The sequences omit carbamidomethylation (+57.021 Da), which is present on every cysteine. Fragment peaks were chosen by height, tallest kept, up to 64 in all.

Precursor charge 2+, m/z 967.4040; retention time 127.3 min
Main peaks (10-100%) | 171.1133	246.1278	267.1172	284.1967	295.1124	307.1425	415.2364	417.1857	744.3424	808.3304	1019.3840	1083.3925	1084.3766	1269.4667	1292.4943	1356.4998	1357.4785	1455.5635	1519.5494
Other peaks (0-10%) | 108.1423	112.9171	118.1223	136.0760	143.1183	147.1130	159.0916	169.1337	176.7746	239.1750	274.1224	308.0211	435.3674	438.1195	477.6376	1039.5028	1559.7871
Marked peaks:
* 147.1130 = y1
* 307.1425 = y2
* 808.3304 = y6
* 1083.3925 = y8
* 1269.4667 = y9
* 1356.4998 = y10
* 1519.5494 = y11
* 171.1133 = b2
* 284.1967 = b3
* 415.2364 = b4
* 1019.3840 = y8-CH4SO
* 1292.4943 = y10-CH4SO
* 1455.5635 = y11-CH4SO
* 143.1183 = a2
* 267.1172 = int. MY-CO
* 295.1124 = int. MY
* 136.0760 = imm. Y
* 159.0916 = imm. W
Best hit: GLIMYSWDCPM[Oxidation]EQCK [confident, 99%]
Modified residues: oxidation on M11
Chemical formula: C82H124N20O26S4
Bonds covered: 9 of 14
Taxon: Homo sapiens
Measured neutral mass: 1932.793 Da
Residues whose order the peaks leave open: G1-L2, D8-C9, P10-Q13

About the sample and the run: The sample was prepared from Homo sapiens. Sample details: strain: MCF7; material: cell line. Proteolysis: trypsin. Fragmentation = HCD.